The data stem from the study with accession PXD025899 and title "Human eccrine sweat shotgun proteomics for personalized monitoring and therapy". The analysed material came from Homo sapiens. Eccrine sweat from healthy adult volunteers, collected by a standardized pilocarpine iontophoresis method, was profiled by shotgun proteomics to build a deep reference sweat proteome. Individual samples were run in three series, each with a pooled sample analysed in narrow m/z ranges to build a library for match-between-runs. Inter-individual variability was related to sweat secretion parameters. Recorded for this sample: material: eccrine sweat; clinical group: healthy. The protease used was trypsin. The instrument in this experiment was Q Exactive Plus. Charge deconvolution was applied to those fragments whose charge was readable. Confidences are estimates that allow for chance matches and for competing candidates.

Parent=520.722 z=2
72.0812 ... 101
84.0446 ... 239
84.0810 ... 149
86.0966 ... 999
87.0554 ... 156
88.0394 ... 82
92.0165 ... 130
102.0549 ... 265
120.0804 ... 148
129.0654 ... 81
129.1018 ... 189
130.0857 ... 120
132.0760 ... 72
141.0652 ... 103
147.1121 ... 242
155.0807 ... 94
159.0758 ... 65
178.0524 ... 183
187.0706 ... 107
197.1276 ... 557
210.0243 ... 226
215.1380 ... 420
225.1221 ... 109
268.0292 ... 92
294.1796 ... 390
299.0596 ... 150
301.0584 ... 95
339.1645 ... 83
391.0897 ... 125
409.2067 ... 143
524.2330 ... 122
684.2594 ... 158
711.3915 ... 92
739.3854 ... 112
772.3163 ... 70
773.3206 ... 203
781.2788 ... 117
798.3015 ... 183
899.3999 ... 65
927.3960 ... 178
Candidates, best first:
* ELNC[+57.0215]DDFK (near certain)
Formula: C43H65N11O17S
Explained intensity: 62%
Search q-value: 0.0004
From protein: Serine protease inhibitor Kazal-type 5 (SPINK5, Q9NQ38)
Observed mass: 1039.429 Da
Order not shown by the fragments: E1-L2
Peaks accounted for: 84.0446 [Imm-E-H2O], 84.0810 [Imm-K-NH3], 86.0966 [Imm-L/I], 87.0554 [Imm-N], 88.0394 [Imm-D], 102.0549 [a1], 120.0804 [Imm-F], 129.1018 [y1-H2O], 130.0857 [y1-NH3], 147.1121 [y1], 215.1380 [a2], 225.1221 [b2-H2O], 294.1796 [y2], 339.1645 [b3-H2O], 391.0897 [int. C[+57.0215]DD], 409.2067 [y3], 524.2330 [y4], 684.2594 [y5], 781.2788 [y6-NH3], 798.3015 [y6]